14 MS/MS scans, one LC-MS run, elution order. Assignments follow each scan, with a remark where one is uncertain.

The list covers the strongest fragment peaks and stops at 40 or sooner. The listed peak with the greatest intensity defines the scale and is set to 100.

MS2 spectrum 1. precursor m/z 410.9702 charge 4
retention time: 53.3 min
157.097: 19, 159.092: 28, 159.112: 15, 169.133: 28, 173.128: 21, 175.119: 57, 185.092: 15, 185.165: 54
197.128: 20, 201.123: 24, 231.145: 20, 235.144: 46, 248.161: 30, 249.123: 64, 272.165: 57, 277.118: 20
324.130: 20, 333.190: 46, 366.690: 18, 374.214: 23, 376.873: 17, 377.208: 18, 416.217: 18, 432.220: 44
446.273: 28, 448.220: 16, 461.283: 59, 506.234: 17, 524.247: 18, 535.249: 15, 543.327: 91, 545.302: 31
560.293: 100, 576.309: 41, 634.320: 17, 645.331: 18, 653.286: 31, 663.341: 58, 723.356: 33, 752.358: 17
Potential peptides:
- LVDAHTVELSDGTRK [60%]
Fragment matches: 461.283 (y4) | 231.145 (y4++) | 576.309 (y5) | 663.341 (y6) | 645.331 (y6-H2O) | 185.165 (a2)

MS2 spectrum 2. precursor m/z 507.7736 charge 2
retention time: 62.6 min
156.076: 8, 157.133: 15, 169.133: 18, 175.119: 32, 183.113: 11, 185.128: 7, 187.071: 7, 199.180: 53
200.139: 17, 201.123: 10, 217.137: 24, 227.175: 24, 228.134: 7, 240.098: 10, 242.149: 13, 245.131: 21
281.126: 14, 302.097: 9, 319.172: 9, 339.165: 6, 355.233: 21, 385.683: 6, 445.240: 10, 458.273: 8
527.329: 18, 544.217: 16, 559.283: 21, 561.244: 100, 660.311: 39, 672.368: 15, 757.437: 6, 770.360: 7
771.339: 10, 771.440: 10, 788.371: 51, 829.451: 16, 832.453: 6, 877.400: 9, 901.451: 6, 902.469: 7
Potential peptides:
- LLQVPC(+57.02)ER [99%]
Modified residues: carbamidomethylation on C6
Error: -0.2 ppm
Species: Ruegeria pomeroyi
Fragment matches: 175.119 (y1) | 561.244 (y4) | 281.126 (y4++) | 660.311 (y5) | 788.371 (y6) | 901.451 (y7) | 227.175 (b2) | 355.233 (b3) | 544.217 (y4-NH3) | 770.360 (y6-H2O) | 771.339 (y6-NH3) | 385.683 (y6-H2O++) | 199.180 (a2) | 200.139 (int(QV-CO)) | 228.134 (int(QV)) | 242.149 (int(LQ))

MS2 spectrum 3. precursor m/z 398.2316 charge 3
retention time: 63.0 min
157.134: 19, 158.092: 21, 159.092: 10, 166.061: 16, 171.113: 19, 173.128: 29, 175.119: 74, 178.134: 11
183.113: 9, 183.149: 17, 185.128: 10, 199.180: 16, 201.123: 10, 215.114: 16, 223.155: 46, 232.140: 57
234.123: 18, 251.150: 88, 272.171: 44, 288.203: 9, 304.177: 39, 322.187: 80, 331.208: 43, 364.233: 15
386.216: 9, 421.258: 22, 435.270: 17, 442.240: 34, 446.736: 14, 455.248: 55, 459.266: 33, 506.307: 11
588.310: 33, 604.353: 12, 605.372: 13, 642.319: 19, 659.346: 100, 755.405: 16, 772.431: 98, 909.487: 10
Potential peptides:
- VALHLAEQVGR [99%]
Modified residues: none
Error: +0.5 ppm
Species: Ruegeria pomeroyi
Fragment matches: 175.119 (y1) | 232.140 (y2) | 331.208 (y3) | 459.266 (y4) | 588.310 (y5) | 659.346 (y6) | 772.431 (y7) | 909.487 (y8) | 455.248 (y8++) | 171.113 (b2) | 421.258 (b4) | 605.372 (b6) | 158.092 (y1-NH3) | 215.114 (y2-NH3) | 442.240 (y4-NH3) | 642.319 (y6-NH3) | 755.405 (y7-NH3) | 446.736 (y8-NH3++) | 157.134 (int(AL-CO)) | 185.128 (int(AL)) | 223.155 (int(LH-CO)) | 251.150 (int(LH)) | 322.187 (int(ALH)) | 364.233 (int(LHL)) | 435.270 (int(ALHL))

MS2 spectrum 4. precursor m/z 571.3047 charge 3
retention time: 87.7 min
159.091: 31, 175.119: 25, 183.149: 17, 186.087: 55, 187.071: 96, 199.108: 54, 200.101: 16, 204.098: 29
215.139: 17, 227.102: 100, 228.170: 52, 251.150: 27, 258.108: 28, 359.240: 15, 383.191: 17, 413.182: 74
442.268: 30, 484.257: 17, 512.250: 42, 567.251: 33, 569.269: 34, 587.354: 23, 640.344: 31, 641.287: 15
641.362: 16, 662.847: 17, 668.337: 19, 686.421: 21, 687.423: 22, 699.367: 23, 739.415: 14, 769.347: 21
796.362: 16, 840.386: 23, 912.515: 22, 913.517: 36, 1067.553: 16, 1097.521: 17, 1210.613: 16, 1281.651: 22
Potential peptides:
- VKPEWVEQAKELAQG [90%]
Modified residues: none
Error: -1.1 ppm
Species: Ruegeria pomeroyi
Fragment matches: 204.098 (y2) | 228.170 (b2) | 640.344 (b5) | 739.415 (b6) | 1067.553 (b9) | 662.847 (b11++) | 186.087 (y2-H2O) | 187.071 (y2-NH3) | 258.108 (y3-NH3) | 699.367 (y7-NH3) | 413.182 (int(PEW)) | 442.268 (int(AKEL)) | 512.250 (int(PEWV)) | 769.347 (int(PEWVEQ)) | 159.091 (imm. W)

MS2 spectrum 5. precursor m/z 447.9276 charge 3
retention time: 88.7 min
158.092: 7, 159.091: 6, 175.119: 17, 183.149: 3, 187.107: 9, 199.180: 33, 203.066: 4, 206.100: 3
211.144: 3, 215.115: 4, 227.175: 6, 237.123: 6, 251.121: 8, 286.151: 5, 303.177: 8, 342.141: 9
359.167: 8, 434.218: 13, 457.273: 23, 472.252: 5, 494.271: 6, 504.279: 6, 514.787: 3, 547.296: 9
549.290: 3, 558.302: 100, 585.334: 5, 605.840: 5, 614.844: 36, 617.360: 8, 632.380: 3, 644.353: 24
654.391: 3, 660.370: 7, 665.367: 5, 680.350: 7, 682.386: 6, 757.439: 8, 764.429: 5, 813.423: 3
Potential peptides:
- LLSDRLPLMAGR [99%]
Modified residues: none
Error: +0.8 ppm
Species: Ruegeria pomeroyi
Fragment matches: 175.119 (y1) | 303.177 (y3) | 434.218 (y4) | 547.296 (y5) | 644.353 (y6) | 757.439 (y7) | 457.273 (y8++) | 514.787 (y9++) | 558.302 (y10++) | 614.844 (y11++) | 227.175 (b2) | 585.334 (b5) | 158.092 (y1-NH3) | 215.115 (y2-NH3) | 286.151 (y3-NH3) | 605.840 (y11-H2O++) | 199.180 (a2) | 183.149 (int(LP-CO)) | 203.066 (int(SD)) | 211.144 (int(LP)) | 359.167 (int(SDR)) | 472.252 (int(LSDR))

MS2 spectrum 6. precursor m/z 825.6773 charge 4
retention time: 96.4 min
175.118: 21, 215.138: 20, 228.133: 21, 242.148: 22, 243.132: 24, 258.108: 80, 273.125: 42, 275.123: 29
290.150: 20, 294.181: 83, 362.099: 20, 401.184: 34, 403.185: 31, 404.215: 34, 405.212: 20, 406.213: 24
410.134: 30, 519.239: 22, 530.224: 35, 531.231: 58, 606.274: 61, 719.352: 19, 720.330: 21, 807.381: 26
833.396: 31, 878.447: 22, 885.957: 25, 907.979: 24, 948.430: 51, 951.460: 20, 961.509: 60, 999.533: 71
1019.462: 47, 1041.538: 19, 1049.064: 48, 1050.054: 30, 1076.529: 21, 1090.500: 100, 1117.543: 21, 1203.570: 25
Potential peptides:
- LEGTNVEKGKEIINTSGLNVIAADNLSDGAEK [90%]
Modified residues: none
Error: -2.8 ppm
Species: Ruegeria pomeroyi
Fragment matches: 404.215 (y4) | 519.239 (y5) | 606.274 (y6) | 719.352 (y7) | 833.396 (y8) | 948.430 (y9) | 1019.462 (y10) | 1090.500 (y11) | 1203.570 (y12) | 243.132 (b2) | 885.957 (b17++) | 999.533 (b19++) | 1049.064 (b20++) | 215.138 (a2) | 228.133 (int(IN)) | 258.108 (int(AAD))

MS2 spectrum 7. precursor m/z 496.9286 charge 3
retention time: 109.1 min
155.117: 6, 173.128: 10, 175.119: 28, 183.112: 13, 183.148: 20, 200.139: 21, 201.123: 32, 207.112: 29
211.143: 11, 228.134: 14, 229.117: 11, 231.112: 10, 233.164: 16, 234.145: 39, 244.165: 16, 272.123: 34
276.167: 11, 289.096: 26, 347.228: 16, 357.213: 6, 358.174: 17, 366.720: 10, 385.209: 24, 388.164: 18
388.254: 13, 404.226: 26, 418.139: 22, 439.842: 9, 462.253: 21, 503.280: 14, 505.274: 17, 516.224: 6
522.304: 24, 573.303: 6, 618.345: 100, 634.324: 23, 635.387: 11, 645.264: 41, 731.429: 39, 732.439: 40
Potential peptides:
- NLC(+57.02)QELLGVDISK [99%]
Modified residues: carbamidomethylation on C3
Error: -0.9 ppm
Species: Ruegeria pomeroyi
Fragment matches: 234.145 (y2) | 347.228 (y3) | 462.253 (y4) | 618.345 (y6) | 731.429 (y7) | 228.134 (b2) | 388.164 (b3) | 516.224 (b4) | 645.264 (b5) | 357.213 (y7-H2O++) | 200.139 (a2) | 272.123 (int(GVD)) | 385.209 (int(LGVD)) | 418.139 (int(C(+57.02)QE))

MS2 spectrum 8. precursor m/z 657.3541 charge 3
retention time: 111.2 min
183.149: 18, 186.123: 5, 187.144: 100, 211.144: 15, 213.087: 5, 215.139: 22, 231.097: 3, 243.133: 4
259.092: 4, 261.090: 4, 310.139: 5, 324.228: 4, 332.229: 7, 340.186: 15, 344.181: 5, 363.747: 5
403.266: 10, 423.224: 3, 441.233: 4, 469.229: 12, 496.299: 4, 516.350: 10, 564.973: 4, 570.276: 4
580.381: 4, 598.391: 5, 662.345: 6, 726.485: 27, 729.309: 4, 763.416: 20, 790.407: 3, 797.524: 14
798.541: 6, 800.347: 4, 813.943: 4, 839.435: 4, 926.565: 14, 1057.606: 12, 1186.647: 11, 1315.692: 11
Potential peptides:
- TIETPLEEMEAPILAGKK [99%]
Modified residues: none
Error: -1.9 ppm
Species: Ruegeria pomeroyi
Fragment matches: 332.229 (y3) | 403.266 (y4) | 516.350 (y5) | 726.485 (y7) | 363.747 (y7++) | 797.524 (y8) | 926.565 (y9) | 1057.606 (y10) | 1186.647 (y11) | 1315.692 (y12) | 763.416 (y14++) | 813.943 (y15++) | 215.139 (b2) | 344.181 (b3) | 187.144 (a2) | 183.149 (int(PL-CO)) | 186.123 (int(GK)) | 211.144 (int(PL)) | 213.087 (int(ET-H2O)) | 231.097 (int(ET)) | 243.133 (int(IE)) | 259.092 (int(EE)) | 261.090 (int(EM)) | 324.228 (int(PIL)) | 340.186 (int(PLE)) | 441.233 (int(IETP)) | 469.229 (int(PLEE)) | 580.381 (int(PILAGK)) | 729.309 (int(PLEEME))

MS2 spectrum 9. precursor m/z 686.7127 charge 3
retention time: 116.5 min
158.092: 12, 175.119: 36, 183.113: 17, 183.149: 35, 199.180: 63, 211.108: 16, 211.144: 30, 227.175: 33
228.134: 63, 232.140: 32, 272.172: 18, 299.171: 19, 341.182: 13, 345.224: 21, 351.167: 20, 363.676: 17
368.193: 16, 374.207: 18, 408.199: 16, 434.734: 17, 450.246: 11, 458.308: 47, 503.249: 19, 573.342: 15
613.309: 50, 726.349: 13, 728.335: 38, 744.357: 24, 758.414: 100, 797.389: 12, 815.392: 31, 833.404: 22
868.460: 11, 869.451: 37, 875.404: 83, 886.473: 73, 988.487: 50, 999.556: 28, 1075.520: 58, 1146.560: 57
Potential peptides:
- ILPIYEGTTAIQANDLLGR [99%]
Modified residues: none
Error: +0.3 ppm
Species: Ruegeria pomeroyi
Fragment matches: 175.119 (y1) | 232.140 (y2) | 345.224 (y3) | 458.308 (y4) | 758.414 (y7) | 886.473 (y8) | 999.556 (y9) | 227.175 (b2) | 158.092 (y1-NH3) | 868.460 (y8-H2O) | 869.451 (y8-NH3) | 434.734 (y8-H2O++) | 199.180 (a2) | 183.149 (int(LP-CO)) | 211.144 (int(LP)) | 374.207 (int(PIY)) | 503.249 (int(PIYE))
Apparently also in the isolation window: LNASLFDYFQR, charge 2, m/z 687.35; its peaks: 228.134 (b2) | 299.171 (b3) | 450.246 (y3) | 613.309 (y4) | 728.335 (y5) | 875.404 (y6) | 988.487 (y7) | 1075.520 (y8) | 1146.560 (y9)

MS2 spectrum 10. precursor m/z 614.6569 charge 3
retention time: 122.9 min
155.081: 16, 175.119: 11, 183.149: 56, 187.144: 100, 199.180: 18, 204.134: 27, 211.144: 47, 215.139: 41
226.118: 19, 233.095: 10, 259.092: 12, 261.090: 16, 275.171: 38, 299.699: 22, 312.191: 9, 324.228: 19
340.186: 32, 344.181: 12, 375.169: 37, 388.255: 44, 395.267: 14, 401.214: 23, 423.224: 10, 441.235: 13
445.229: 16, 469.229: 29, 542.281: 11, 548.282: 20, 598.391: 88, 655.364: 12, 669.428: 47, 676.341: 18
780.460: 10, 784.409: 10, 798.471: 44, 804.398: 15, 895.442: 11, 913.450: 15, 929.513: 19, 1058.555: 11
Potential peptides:
- TIETPLEEMEAPILAGK [99%]
Modified residues: none
Error: -0.2 ppm
Species: Ruegeria pomeroyi
Fragment matches: 204.134 (y2) | 275.171 (y3) | 388.255 (y4) | 598.391 (y6) | 299.699 (y6++) | 669.428 (y7) | 798.471 (y8) | 929.513 (y9) | 1058.555 (y10) | 215.139 (b2) | 344.181 (b3) | 445.229 (b4) | 542.281 (b5) | 655.364 (b6) | 784.409 (b7) | 913.450 (b8) | 780.460 (y8-H2O) | 895.442 (b8-H2O) | 187.144 (a2) | 183.149 (int(PL-CO)) | 211.144 (int(PL)) | 233.095 (int(EM-CO)) | 259.092 (int(EE)) | 261.090 (int(EM)) | 312.191 (int(TPL)) | 324.228 (int(PIL)) | 340.186 (int(PLE)) | 395.267 (int(APIL)) | 441.235 (int(IETP)) | 469.229 (int(PLEE))

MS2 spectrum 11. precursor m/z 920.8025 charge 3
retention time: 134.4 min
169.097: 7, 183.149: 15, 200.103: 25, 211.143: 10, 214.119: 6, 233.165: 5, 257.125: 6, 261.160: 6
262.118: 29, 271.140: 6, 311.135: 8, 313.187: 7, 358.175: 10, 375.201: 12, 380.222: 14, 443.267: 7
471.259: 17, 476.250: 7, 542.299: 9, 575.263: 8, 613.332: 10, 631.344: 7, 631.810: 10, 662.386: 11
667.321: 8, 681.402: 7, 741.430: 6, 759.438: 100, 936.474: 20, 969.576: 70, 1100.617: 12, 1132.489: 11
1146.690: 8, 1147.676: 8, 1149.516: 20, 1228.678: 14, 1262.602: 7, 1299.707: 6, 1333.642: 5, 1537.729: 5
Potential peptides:
- FNLTGPDFDAALAQAGAMPLPPYIAAK [90%]
Modified residues: none
Error: -4.9 ppm
Species: Ruegeria pomeroyi
Fragment matches: 662.386 (y6) | 759.438 (y7) | 380.222 (y7++) | 969.576 (y9) | 1100.617 (y10) | 1228.678 (y12) | 1299.707 (y13) | 262.118 (b2) | 375.201 (b3) | 476.250 (b4) | 1149.516 (b11) | 1262.602 (b12) | 1333.642 (b13) | 542.299 (y10-NH3++) | 358.175 (b3-NH3) | 1132.489 (b11-NH3) | 183.149 (int(PL-CO)) | 200.103 (int(AQ)) | 211.143 (int(PL)) | 257.125 (int(QAG)) | 271.140 (int(AQA)) | 313.187 (int(LAQ)) | 471.259 (int(LPPY)) | 613.332 (int(PPYIAA))

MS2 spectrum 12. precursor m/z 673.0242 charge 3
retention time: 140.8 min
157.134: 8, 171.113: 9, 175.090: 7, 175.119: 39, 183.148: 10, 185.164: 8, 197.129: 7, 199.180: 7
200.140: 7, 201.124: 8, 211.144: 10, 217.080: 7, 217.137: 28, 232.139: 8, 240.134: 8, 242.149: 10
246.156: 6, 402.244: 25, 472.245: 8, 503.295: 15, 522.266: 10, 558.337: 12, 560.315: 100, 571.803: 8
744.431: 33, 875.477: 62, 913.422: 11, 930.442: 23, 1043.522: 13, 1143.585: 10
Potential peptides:
- MLGSQEIGNLVMALGTGIGR [90%]
Modified residues: none
Error: +0.6 ppm
Species: Ruegeria pomeroyi
Fragment matches: 175.119 (y1) | 232.139 (y2) | 402.244 (y4) | 503.295 (y5) | 560.315 (y6) | 744.431 (y8) | 875.477 (y9) | 930.442 (b9) | 1043.522 (b10) | 913.422 (b9-NH3) | 217.137 (a2) | 171.113 (int(LG)) | 242.149 (int(ALG))

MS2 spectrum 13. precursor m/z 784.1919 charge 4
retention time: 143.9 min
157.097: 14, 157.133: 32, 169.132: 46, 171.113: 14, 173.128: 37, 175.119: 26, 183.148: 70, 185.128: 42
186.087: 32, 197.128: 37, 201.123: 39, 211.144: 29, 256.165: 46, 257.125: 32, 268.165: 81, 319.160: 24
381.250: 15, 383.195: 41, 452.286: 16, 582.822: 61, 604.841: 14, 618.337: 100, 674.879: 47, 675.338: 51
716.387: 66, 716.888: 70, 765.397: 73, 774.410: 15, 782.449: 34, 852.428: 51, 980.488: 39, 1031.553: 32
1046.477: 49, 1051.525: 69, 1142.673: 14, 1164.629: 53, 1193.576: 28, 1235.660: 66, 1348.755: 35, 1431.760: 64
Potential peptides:
- IGLQDRVPGIDALIAAVPVALAQSPGLAHDR [90%]
Modified residues: none
Error: -0.7 ppm
Species: Ruegeria pomeroyi
Fragment matches: 175.119 (y1) | 765.397 (y7) | 852.428 (y8) | 980.488 (y9) | 1051.525 (y10) | 1431.760 (y14) | 716.387 (y14++) | 171.113 (b2) | 782.449 (b7) | 1164.629 (b11) | 582.822 (b11++) | 1235.660 (b12) | 618.337 (b12++) | 1348.755 (b13) | 674.879 (b13++) | 157.133 (int(AL-CO)) | 169.132 (int(VP-CO)) | 185.128 (int(AL)) | 197.128 (int(VP)) | 256.165 (int(IAA)) | 268.165 (int(PGI)) | 381.250 (int(PVAL)) | 452.286 (int(PVALA)) | 716.888 (y14++ isotope)

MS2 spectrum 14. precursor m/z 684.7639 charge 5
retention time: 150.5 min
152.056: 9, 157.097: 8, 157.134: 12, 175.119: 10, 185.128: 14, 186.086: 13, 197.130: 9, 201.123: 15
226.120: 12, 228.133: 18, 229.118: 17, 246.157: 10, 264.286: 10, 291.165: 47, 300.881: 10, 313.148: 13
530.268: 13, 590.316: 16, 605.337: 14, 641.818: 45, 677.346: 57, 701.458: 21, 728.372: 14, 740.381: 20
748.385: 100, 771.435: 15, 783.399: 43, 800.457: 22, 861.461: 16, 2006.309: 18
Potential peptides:
- LKKEDHDITDSPVSPSQLGGIIDLIASDAISGK [60%]
Fragment matches: 291.165 (y3) | 590.316 (y6) | 677.346 (y7) | 748.385 (y8) | 861.461 (y9) | 641.818 (b11++) | 783.399 (b14++) | 157.134 (int(IA-CO)) | 185.128 (int(IA)) | 197.130 (int(PV)) | 201.123 (int(IS)) | 228.133 (int(LGG)) | 229.118 (int(DI)) | 313.148 (int(PSQ))

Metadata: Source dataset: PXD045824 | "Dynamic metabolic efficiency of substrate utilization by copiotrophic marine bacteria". Organisms in this study: Alteromonas macleodii and Ruegeria pomeroyi DSS-3. Sample conditions: strain: DSS-3; material: cells; medium: acetate. Proteins were cut into peptides with trypsin. The peptides were measured on Orbitrap Fusion.